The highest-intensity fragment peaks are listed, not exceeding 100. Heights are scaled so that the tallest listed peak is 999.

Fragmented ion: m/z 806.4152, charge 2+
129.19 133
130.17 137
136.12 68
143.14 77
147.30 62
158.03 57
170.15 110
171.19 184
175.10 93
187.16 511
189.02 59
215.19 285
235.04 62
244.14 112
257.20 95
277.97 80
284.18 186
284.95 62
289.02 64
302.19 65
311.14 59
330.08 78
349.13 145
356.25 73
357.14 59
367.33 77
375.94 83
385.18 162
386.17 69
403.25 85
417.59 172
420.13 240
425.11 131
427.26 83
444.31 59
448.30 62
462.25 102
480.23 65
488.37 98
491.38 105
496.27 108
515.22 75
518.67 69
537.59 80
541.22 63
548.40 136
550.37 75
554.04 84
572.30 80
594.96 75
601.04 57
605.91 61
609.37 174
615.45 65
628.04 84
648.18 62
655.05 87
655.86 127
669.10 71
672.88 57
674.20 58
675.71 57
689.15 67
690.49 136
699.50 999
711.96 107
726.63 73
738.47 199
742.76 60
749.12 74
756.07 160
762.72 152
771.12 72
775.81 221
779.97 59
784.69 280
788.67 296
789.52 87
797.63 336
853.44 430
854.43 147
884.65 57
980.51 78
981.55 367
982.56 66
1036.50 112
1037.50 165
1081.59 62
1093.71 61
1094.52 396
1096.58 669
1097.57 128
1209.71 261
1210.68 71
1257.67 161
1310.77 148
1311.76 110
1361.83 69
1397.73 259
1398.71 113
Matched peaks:
mz,ion
175.10,y1 +R
496.27,y4 +ASY
609.37,y5 +I
738.47,y6 +E
853.44,y7 +D
427.26,y7^2
981.55,y8 +K
491.38,y8^2
1096.58,y9 +D
1209.71,y10 +L
1310.77,y11 +T
655.86,y11^2
1397.73,y12 +S
699.50,y12^2
756.07,y13^2 +L
215.19,b2 +TL
302.19,b3 +S
403.25,b4 +T
284.18,b3-H2O
385.18,b4-H2O
1257.67,b12-NH3
187.16,a2
488.37,a5
797.63,p-H2O^2
136.12,imm(Y)
854.43,y7 iso1
982.56,y8 iso1
1097.57,y9 iso1
1210.68,y10 iso1
1311.76,y11 iso1
1398.71,y12 iso1
Candidates, best first:
- TLSTLDKDEIASYR: 0.99
Modifications: none
Precursor error: +0.4 ppm
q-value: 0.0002
Neutral mass: 1610.816 Da

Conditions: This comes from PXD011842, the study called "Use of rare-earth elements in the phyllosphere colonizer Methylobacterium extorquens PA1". The biological source of the sample is Methylorubrum extorquens PA1. The sample: strain: PA1; material: bacterial cells. enzyme=trypsin. Spectra from Orbitrap Fusion, fragmentation method HCD. Fragment m/z values are accurate only to about 0.5.